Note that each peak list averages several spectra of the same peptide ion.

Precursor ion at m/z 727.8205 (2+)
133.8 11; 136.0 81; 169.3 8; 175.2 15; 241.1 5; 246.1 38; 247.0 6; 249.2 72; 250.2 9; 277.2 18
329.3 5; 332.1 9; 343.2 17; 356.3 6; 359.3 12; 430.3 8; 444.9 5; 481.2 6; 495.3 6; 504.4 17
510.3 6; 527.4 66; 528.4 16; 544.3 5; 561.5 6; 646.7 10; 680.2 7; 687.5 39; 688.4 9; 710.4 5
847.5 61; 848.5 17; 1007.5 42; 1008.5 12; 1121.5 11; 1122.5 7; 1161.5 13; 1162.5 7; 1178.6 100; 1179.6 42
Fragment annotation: 175.2 [y1] | 246.1 [y2] | 249.2 [a2] | 277.2 [b2] | 359.3 [y3] | 504.4 [y8 2+] | 510.3 [y5-NH3] | 527.4 [y5] | 528.4 [y5 M+1] | 561.5 [y9 2+] | 646.7 [y11 2+] | 687.5 [y6] | 688.4 [y6 M+1] | 847.5 [y7] | 848.5 [y7 M+1] | 1007.5 [y8] | 1008.5 [y8 M+1] | 1121.5 [y9] | 1122.5 [y9 M+1] | 1161.5 [y10-NH3] | 1162.5 [y10-NH3 M+1] | 1178.6 [y10] | 1179.6 [y10 M+1]
Top hit: YLGNC(+57.02)C(+57.02)C(+57.02)PAIAR (prob. 0.99)
Modifications: carbamidomethylation on C5, carbamidomethylation on C6 and carbamidomethylation on C7
Chemical formula: C59H95N19O18S3

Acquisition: Origin (species): Zea mays. Fragmentation type: HCD. Fragment tolerance: 0.5 m/z.